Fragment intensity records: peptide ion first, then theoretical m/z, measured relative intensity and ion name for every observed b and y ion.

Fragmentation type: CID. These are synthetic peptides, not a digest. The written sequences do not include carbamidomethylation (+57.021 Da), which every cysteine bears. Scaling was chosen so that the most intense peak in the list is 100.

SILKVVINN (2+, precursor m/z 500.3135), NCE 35
<peak mz="201.123" i="30"/> (b_2)
<peak mz="247.104" i="48"/> (y_2)
<peak mz="271.189" i="1"/> (b_5^2+)
<peak mz="314.207" i="8"/> (b_3)
<peak mz="360.188" i="73"/> (y_3)
<peak mz="377.265" i="1"/> (b_7^2+)
<peak mz="400.255" i="6"/> (y_7^2+)
<peak mz="434.287" i="7"/> (b_8^2+)
<peak mz="442.302" i="10"/> (b_4)
<peak mz="456.797" i="1"/> (y_8^2+)
<peak mz="459.256" i="16"/> (y_4)
<peak mz="541.371" i="19"/> (b_5)
<peak mz="558.325" i="9"/> (y_5)
<peak mz="640.439" i="100"/> (b_6)
<peak mz="686.420" i="17"/> (y_6)
<peak mz="753.523" i="94"/> (b_7)
<peak mz="799.504" i="88"/> (y_7)
<peak mz="867.566" i="35"/> (b_8)
<peak mz="912.588" i="1"/> (y_8)

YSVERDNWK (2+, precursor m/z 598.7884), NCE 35
<peak mz="251.103" i="8"/> (b_2)
<peak mz="318.161" i="1"/> (b_5^2+)
<peak mz="333.192" i="15"/> (y_2)
<peak mz="350.171" i="1"/> (b_3)
<peak mz="359.685" i="1"/> (y_5^2+)
<peak mz="424.206" i="4"/> (y_6^2+)
<peak mz="432.696" i="1"/> (b_7^2+)
<peak mz="447.235" i="64"/> (y_3)
<peak mz="473.741" i="29"/> (y_7^2+)
<peak mz="479.214" i="7"/> (b_4)
<peak mz="517.257" i="50"/> (y_8^2+)
<peak mz="525.736" i="3"/> (b_8^2+)
<peak mz="562.262" i="11"/> (y_4)
<peak mz="635.315" i="8"/> (b_5)
<peak mz="718.363" i="27"/> (y_5)
<peak mz="750.342" i="100"/> (b_6)
<peak mz="847.406" i="21"/> (y_6)
<peak mz="864.385" i="43"/> (b_7)
<peak mz="946.474" i="17"/> (y_7)
<peak mz="1033.506" i="12"/> (y_8)
<peak mz="1050.464" i="71"/> (b_8)

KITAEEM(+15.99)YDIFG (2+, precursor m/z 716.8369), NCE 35
<peak mz="223.108" i="15"/> (y_2)
<peak mz="242.186" i="2"/> (b_2)
<peak mz="336.192" i="2"/> (y_3)
<peak mz="343.234" i="4"/> (b_3)
<peak mz="410.199" i="1"/> (b_7^2+)
<peak mz="414.271" i="4"/> (b_4)
<peak mz="451.219" i="3"/> (y_4)
<peak mz="543.314" i="13"/> (b_5)
<peak mz="549.245" i="8"/> (b_9^2+)
<peak mz="605.787" i="29"/> (b_10^2+)
<peak mz="614.282" i="10"/> (y_5)
<peak mz="672.356" i="13"/> (b_6)
<peak mz="679.321" i="100"/> (b_11^2+)
<peak mz="761.317" i="4"/> (y_6)
<peak mz="819.392" i="5"/> (b_7)
<peak mz="890.360" i="5"/> (y_7)
<peak mz="982.455" i="6"/> (b_8)
<peak mz="1019.403" i="3"/> (y_8)
<peak mz="1090.440" i="4"/> (y_9)
<peak mz="1097.482" i="10"/> (b_9)
<peak mz="1191.487" i="4"/> (y_10)
<peak mz="1210.566" i="84"/> (b_10)
<peak mz="1304.572" i="1"/> (y_11)

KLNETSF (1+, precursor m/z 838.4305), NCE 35
<peak mz="242.186" i="3"/> (b_2)
<peak mz="253.118" i="4"/> (y_2)
<peak mz="354.166" i="9"/> (y_3)
<peak mz="356.229" i="9"/> (b_3)
<peak mz="483.209" i="5"/> (y_4)
<peak mz="485.272" i="40"/> (b_4)
<peak mz="586.320" i="69"/> (b_5)
<peak mz="597.251" i="16"/> (y_5)
<peak mz="673.352" i="100"/> (b_6)
<peak mz="710.336" i="27"/> (y_6)

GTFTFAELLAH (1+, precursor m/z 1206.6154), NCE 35
<peak mz="340.198" i="1"/> (y_3)
<peak mz="407.193" i="1"/> (b_4)
<peak mz="453.282" i="17"/> (y_4)
<peak mz="554.261" i="3"/> (b_5)
<peak mz="582.325" i="11"/> (y_5)
<peak mz="625.298" i="6"/> (b_6)
<peak mz="653.362" i="14"/> (y_6)
<peak mz="754.341" i="15"/> (b_7)
<peak mz="800.430" i="8"/> (y_7)
<peak mz="867.425" i="51"/> (b_8)
<peak mz="901.478" i="10"/> (y_8)
<peak mz="980.509" i="68"/> (b_9)
<peak mz="1048.546" i="10"/> (y_9)
<peak mz="1051.546" i="100"/> (b_10)
<peak mz="1149.594" i="1"/> (y_10)

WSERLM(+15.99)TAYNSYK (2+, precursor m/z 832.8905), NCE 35
<peak mz="274.119" i="2"/> (b_2)
<peak mz="310.176" i="26"/> (y_2)
<peak mz="373.179" i="10"/> (y_6^2+)
<peak mz="397.208" i="33"/> (y_3)
<peak mz="403.161" i="25"/> (b_3)
<peak mz="410.195" i="5"/> (b_6^2+)
<peak mz="496.237" i="15"/> (b_8^2+)
<peak mz="497.221" i="2"/> (y_8^2+)
<peak mz="511.251" i="61"/> (y_4)
<peak mz="553.763" i="17"/> (y_9^2+)
<peak mz="559.262" i="43"/> (b_4)
<peak mz="577.769" i="20"/> (b_9^2+)
<peak mz="631.814" i="57"/> (y_10^2+)
<peak mz="634.790" i="17"/> (b_10^2+)
<peak mz="672.346" i="44"/> (b_5)
<peak mz="674.314" i="97"/> (y_5)
<peak mz="678.306" i="38"/> (b_11^2+)
<peak mz="696.335" i="32"/> (y_11^2+)
<peak mz="745.352" i="82"/> (y_6)
<peak mz="759.838" i="100"/> (b_12^2+)
<peak mz="819.382" i="51"/> (b_6)
<peak mz="846.399" i="29"/> (y_7)
<peak mz="920.429" i="17"/> (b_7)
<peak mz="991.467" i="88"/> (b_8)
<peak mz="993.435" i="12"/> (y_8)
<peak mz="1106.519" i="26"/> (y_9)
<peak mz="1154.530" i="96"/> (b_9)
<peak mz="1262.620" i="14"/> (y_10)
<peak mz="1268.573" i="40"/> (b_10)
<peak mz="1355.605" i="44"/> (b_11)
<peak mz="1391.662" i="2"/> (y_11)
<peak mz="1518.668" i="64"/> (b_12)

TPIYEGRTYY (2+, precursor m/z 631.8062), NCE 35
<peak mz="182.081" i="2"/> (y_1)
<peak mz="199.108" i="5"/> (b_2)
<peak mz="312.192" i="22"/> (b_3)
<peak mz="330.161" i="1"/> (y_5^2+)
<peak mz="345.145" i="5"/> (y_2)
<peak mz="409.214" i="2"/> (b_7^2+)
<peak mz="446.192" i="2"/> (y_3)
<peak mz="459.738" i="8"/> (b_8^2+)
<peak mz="475.255" i="15"/> (b_4)
<peak mz="476.214" i="5"/> (y_7^2+)
<peak mz="532.756" i="27"/> (y_8^2+)
<peak mz="541.269" i="57"/> (b_9^2+)
<peak mz="581.282" i="55"/> (y_9^2+)
<peak mz="602.293" i="4"/> (y_4)
<peak mz="604.298" i="17"/> (b_5)
<peak mz="659.315" i="52"/> (y_5)
<peak mz="661.319" i="1"/> (b_6)
<peak mz="788.357" i="75"/> (y_6)
<peak mz="817.420" i="8"/> (b_7)
<peak mz="918.468" i="13"/> (b_8)
<peak mz="951.421" i="100"/> (y_7)
<peak mz="1064.505" i="31"/> (y_8)
<peak mz="1081.531" i="15"/> (b_9)
<peak mz="1161.557" i="2"/> (y_9)

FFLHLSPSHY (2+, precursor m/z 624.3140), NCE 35
<peak mz="182.081" i="5"/> (y_1)
<peak mz="295.144" i="27"/> (b_2)
<peak mz="319.140" i="18"/> (y_2)
<peak mz="352.174" i="1"/> (y_6^2+)
<peak mz="373.205" i="2"/> (b_6^2+)
<peak mz="406.172" i="10"/> (y_3)
<peak mz="408.228" i="6"/> (b_3)
<peak mz="420.704" i="44"/> (y_7^2+)
<peak mz="465.248" i="1"/> (b_8^2+)
<peak mz="477.246" i="77"/> (y_8^2+)
<peak mz="503.225" i="49"/> (y_4)
<peak mz="533.777" i="100"/> (b_9^2+)
<peak mz="545.287" i="37"/> (b_4)
<peak mz="550.780" i="13"/> (y_9^2+)
<peak mz="590.257" i="91"/> (y_5)
<peak mz="658.371" i="67"/> (b_5)
<peak mz="703.341" i="60"/> (y_6)
<peak mz="745.403" i="44"/> (b_6)
<peak mz="840.400" i="51"/> (y_7)
<peak mz="842.456" i="4"/> (b_7)
<peak mz="929.488" i="17"/> (b_8)
<peak mz="953.484" i="21"/> (y_8)
<peak mz="1066.547" i="8"/> (b_9)
<peak mz="1100.552" i="1"/> (y_9)